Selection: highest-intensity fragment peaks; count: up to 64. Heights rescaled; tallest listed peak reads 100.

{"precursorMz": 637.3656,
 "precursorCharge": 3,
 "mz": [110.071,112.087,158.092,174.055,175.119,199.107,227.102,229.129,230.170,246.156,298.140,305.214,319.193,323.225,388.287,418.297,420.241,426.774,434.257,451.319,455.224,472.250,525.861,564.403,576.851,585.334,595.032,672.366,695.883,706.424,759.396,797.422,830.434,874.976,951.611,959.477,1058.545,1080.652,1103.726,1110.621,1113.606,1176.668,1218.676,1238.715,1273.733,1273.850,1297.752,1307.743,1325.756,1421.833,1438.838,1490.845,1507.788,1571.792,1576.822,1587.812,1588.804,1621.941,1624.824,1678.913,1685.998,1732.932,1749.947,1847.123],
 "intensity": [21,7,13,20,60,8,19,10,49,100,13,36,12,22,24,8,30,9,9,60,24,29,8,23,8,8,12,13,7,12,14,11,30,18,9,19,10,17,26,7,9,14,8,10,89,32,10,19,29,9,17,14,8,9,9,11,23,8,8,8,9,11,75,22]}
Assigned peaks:
112.087  R-NH3 immonium
158.092  y1-NH3
175.119  y1
229.129  y2-NH3
246.156  y2
298.140  int. PEA
305.214  intact tag
420.241  b1
426.774  b2++
455.224  y4-NH3
472.250  y4
585.334  y5
672.366  y6
759.396  y7
830.434  y8
951.611  b3
959.477  y9
1058.545  y10
1080.652  b4
1238.715  b6
1297.752  a7
1307.743  b7-H2O
1325.756  b7
1438.838  b8
1490.845  y11
Interpretation: (tmtpro)-DK(tmtpro)VEASSLPEAR
P(correct): 0.99
Modifications: a TMTpro tag on the N-terminus and a TMTpro tag on K2 | Calculated monoisotopic mass: 1909.0766 Da | Error: -0.8 ppm | Bond coverage: 10 of 11 | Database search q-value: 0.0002 | Precursor neutral mass: 1909.075 Da

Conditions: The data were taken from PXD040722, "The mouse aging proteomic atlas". The sample comes from Mus musculus. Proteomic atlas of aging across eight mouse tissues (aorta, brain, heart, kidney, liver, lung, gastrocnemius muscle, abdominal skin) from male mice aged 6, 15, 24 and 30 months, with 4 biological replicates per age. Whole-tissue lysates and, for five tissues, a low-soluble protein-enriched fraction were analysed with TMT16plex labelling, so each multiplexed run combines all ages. Experimental condition: strain: C57BL/6J; genotype: wild type; mixed in run: ages 6, 15, 24 and 30 months. Proteins were subjected to digestion with trypsin. Analysis was carried out on Orbitrap Fusion Lumos.